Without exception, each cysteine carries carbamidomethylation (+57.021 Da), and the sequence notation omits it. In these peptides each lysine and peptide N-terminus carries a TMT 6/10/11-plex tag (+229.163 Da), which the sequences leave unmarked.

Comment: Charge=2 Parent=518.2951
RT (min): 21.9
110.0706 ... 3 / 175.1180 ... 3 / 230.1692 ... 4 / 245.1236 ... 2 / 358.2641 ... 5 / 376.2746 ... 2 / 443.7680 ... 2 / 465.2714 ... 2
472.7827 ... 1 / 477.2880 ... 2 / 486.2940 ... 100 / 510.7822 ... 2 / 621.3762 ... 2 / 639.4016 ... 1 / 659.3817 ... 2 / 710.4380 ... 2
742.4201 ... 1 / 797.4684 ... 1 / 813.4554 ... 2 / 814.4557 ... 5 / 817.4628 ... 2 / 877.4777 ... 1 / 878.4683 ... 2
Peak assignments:
mz,ion
175.1180,y1
659.3817,y6
245.1236,y2-NH3
639.4016,b4-CH4SO
710.4380,b5-CH4SO
797.4684,b6-CH4SO
486.2940,precursor-CH4SO^2
230.1692,whole tag
Proposed sequence: M[Oxidation]VQVASR, 90%
Modified residues: oxidation on M1
Formula: C40[13C]4H79N12[15N]O13S
Theoretical neutral mass: 1034.5746 Da
Precursor mass error: +1.1 ppm
Explained intensity: 77%
Bonds covered: 2 of 6
Observed mass: 1034.576 Da

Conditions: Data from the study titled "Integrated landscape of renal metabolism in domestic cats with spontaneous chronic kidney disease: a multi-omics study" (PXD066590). The sample derives from Felis catus. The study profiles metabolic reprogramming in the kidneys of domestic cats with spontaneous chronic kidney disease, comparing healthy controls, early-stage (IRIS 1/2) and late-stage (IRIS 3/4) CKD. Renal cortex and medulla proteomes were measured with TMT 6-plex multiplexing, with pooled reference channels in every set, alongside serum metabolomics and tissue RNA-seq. Proteins were cut into peptides with trypsin. The mass spectrometer was Orbitrap Fusion Lumos.